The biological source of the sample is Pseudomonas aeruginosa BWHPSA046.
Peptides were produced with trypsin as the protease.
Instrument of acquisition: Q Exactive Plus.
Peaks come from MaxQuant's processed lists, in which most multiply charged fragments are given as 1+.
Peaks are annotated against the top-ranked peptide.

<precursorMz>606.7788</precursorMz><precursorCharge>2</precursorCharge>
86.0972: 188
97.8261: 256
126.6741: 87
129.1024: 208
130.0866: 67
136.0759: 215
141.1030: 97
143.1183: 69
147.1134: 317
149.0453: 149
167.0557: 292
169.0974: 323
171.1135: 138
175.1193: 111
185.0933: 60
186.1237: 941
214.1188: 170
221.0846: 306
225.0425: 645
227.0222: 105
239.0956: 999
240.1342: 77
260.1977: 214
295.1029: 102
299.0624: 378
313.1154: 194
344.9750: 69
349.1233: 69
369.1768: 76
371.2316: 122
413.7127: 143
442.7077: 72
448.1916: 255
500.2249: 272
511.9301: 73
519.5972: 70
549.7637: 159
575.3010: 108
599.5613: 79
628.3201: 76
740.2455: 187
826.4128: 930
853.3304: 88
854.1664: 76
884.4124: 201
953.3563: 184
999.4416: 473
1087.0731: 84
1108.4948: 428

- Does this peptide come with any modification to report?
  The answer is no.

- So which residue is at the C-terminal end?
  It is lysine (K).

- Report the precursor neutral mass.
  With 1.00728 as the proton mass, (m/z − 1.00728) × 2 = 1211.543 Da.

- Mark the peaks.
  86.0972  L/I immonium
129.1024  y1-H2O
130.0866  y1-NH3
147.1134  y1
186.1237  a2
214.1188  b2
260.1977  y2
371.2316  y3-H2O
442.7077  y8++
500.2249  y9++
549.7637  y10++
575.3010  y5
884.4124  y8
953.3563  b9
999.4416  y9

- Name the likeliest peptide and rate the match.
    NVDGHDADEIK, 0.99

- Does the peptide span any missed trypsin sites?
  No missed sites.